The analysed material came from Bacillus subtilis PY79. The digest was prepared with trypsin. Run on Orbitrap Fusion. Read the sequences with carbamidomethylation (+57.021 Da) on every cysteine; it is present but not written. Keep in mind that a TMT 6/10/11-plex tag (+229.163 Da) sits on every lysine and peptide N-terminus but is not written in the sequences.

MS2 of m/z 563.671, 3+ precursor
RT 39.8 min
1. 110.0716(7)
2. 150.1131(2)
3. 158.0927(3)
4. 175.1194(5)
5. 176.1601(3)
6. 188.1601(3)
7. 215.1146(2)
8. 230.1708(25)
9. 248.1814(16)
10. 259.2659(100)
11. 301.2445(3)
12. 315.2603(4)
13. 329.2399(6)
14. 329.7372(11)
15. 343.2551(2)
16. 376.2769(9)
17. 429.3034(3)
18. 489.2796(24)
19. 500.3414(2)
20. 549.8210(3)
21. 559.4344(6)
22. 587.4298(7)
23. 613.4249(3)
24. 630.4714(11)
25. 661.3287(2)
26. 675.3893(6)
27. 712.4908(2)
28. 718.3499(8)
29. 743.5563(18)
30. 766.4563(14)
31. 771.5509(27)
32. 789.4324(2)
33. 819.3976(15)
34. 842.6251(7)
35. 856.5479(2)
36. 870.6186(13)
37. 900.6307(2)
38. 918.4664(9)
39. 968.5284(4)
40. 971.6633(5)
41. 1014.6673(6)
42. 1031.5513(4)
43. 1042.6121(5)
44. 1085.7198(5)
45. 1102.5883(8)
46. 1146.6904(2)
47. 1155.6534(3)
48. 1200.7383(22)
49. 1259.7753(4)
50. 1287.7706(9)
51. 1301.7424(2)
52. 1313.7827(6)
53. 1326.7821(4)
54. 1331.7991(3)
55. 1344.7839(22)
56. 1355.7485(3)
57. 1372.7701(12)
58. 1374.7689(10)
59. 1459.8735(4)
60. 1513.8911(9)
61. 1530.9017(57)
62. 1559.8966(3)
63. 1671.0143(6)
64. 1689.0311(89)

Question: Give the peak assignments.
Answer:
175.1194: y1
489.2796: y5
661.3287: y7
718.3499: y8
819.3976: y9
918.4664: y10
1031.5513: y11
1102.5883: y12
587.4298: b1
329.7372: b2^2+
771.5509: b3
870.6186: b4
971.6633: b5
1085.7198: b7
1200.7383: b8
1287.7706: b9
1344.7839: b10
158.0927: y1-NH3
215.1146: y2-NH3
1326.7821: b10-H2O
559.4344: a1
630.4714: a2
743.5563: a3
842.6251: a4
1259.7753: a9
230.1708: intact tag

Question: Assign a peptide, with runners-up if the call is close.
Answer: KALVTGGDSGIGR
Match confidence: 99%